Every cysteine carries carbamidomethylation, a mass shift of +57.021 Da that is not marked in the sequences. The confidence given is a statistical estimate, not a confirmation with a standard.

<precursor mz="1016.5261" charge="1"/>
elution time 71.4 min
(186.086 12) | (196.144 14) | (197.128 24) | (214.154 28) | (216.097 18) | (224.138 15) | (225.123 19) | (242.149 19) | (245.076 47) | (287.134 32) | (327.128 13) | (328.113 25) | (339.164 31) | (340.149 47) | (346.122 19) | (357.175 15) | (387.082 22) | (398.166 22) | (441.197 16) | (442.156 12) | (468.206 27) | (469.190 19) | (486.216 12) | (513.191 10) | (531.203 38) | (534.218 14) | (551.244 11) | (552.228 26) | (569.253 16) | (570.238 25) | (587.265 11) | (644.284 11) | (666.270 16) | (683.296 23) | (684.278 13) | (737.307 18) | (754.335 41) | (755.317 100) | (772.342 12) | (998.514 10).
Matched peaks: {"186.086": "internal NA", "214.154": "a2", "216.097": "internal TN", "242.149": "b2", "245.076": "internal DE", "287.134": "internal TNA", "328.113": "internal DET-H2O", "346.122": "internal DET", "357.175": "b3", "468.206": "b4-H2O", "469.190": "b4-NH3", "486.216": "b4", "569.253": "b5-H2O", "570.238": "b5-NH3", "587.265": "b5", "683.296": "b6-H2O", "684.278": "b6-NH3", "754.335": "b7-H2O", "755.317": "b7-NH3", "772.342": "b7", "998.514": "parent-H2O"}
Peptide call: QLDETNALL
Confidence: 99%
Alternatives: none close
Mass error: +0.2 ppm
Explained intensity: 58%
Bonds covered: 5 of 8

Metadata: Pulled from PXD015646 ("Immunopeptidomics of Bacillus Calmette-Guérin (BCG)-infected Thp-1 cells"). The study looks for mycobacterial peptides presented by HLA molecules on THP-1 macrophages infected with BCG, to find new tuberculosis vaccine antigens. HLA class I (W6/32) peptides were eluted from infected cells under several conditions (live or heat-killed BCG, with or without IFN-gamma plus anti-IL10, harvested at 1 or 7 days). Each sample was split into two HPLC fraction pools. The peptides under study were measured in the absence of a protease digestion step. Tandem mass spectra were obtained on Orbitrap Fusion Lumos.